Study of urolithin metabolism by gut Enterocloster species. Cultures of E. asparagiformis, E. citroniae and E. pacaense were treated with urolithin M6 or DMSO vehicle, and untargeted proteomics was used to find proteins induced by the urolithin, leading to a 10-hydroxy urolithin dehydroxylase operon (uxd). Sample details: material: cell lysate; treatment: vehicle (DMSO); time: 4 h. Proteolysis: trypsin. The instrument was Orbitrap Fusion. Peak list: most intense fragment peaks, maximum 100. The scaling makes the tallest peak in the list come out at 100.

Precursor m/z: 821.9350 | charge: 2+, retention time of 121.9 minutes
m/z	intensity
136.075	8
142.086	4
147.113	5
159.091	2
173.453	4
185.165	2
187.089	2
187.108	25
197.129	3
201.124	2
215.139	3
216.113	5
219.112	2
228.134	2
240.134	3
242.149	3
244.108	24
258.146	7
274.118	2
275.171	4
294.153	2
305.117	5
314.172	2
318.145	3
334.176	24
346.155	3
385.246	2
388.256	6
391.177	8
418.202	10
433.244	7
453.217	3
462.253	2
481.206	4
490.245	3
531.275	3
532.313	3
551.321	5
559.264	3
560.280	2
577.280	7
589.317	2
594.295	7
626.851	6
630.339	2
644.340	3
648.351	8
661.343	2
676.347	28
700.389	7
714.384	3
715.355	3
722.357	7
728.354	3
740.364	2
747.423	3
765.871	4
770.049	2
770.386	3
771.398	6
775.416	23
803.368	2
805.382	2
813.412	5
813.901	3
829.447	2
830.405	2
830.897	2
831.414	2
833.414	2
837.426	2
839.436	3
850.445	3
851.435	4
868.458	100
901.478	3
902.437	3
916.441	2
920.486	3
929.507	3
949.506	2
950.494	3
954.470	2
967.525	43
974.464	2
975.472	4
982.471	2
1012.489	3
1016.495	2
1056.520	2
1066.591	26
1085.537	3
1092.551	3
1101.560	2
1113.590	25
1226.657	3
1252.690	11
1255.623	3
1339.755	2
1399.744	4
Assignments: imm Y 136.075; y_1 147.113; imm W 159.091; VP internal 197.129; a_2 216.113; LQ internal 242.149; b_2 244.108; y_2-NH3 258.146; y_2 275.171; PGY internal 318.145; FK(+58.01) internal 334.176; K(+58.01)VV internal 385.246; y_3 388.256; b_3 391.177; FK(+58.01)V internal 433.244; PGYY internal 481.206; FK(+58.01)VV internal 532.313; y_4 551.321; b_4-H2O 559.264; b_4 577.280; PGYYL internal 594.295; y_10++ 626.851; a_5 648.351; b_5 676.347; y_11++ 700.389; y_5 714.384; PGYYLQ internal 722.357; b_12-NH3++ 740.364; a_6 747.423; y_6 771.398; b_6 775.416; precursor-NH3++ 813.412; y_7-NH3 851.435; y_7 868.458; y_8-NH3 950.494; y_8 967.525; y_9 1066.591; b_9 1092.551; y_10 1252.690; b_10 1255.623
Candidate: GWFK(+58.01)VVPGYYLQK
Probability correct: 75%
Other possibilities: none
Neutral mass: 1641.855 Da